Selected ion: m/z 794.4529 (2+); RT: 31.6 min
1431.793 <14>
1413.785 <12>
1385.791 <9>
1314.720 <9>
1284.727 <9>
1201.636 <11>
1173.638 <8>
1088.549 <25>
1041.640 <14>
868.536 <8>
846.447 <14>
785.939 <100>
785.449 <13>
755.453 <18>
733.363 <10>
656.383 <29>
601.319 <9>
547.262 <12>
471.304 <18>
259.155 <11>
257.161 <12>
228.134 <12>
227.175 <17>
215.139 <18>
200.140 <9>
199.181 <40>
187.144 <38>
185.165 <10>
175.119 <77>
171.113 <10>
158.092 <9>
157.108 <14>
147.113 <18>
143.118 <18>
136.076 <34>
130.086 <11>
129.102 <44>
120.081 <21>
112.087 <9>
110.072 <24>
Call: RFGGESVLAGNIIVR
Confidence: 99%
PTMs: none
Elemental formula: C70H118N22O20
Theoretical neutral mass: 1586.8893 Da
Mass error: +1.2 ppm
Explained intensity: 61%
Bonds covered: 9 of 14
Source protein: Large ribosomal subunit protein bL27 (rpmA, B6EL42)
Location: 25-39
Taxon: Aliivibrio salmonicida
Stretches of unproven order: G3-E5, S6-V7, A9-N11
Peaks accounted for: 112.09 imm R-NH3; 120.08 imm F; 157.11 y1-H2O; 158.09 y1-NH3; 175.12 y1; 199.18 int(II-CO); 200.14 int(NI-CO); 227.18 int(II); 228.13 int(NI); 257.16 y2-NH3; 547.26 b5; 601.32 b12²⁺; 733.36 b7; 785.45 parent-H2O²⁺; 785.94 parent-NH3²⁺; 846.45 b8; 1041.64 y10; 1088.55 b11; 1173.64 a12; 1201.64 b12; 1284.73 y13; 1314.72 b13; 1385.79 a14; 1413.79 b14; 1431.79 y14

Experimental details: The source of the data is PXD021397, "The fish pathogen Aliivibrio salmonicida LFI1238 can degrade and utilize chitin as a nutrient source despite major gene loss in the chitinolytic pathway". Sample organism: Aliivibrio salmonicida LFI1238. The sample: strain: LFI1238; medium: minimal medium with 1% beta-chitin as sole carbon source; time: mid-exponential phase. Protease: trypsin. Run on Q Exactive, fragmented with HCD.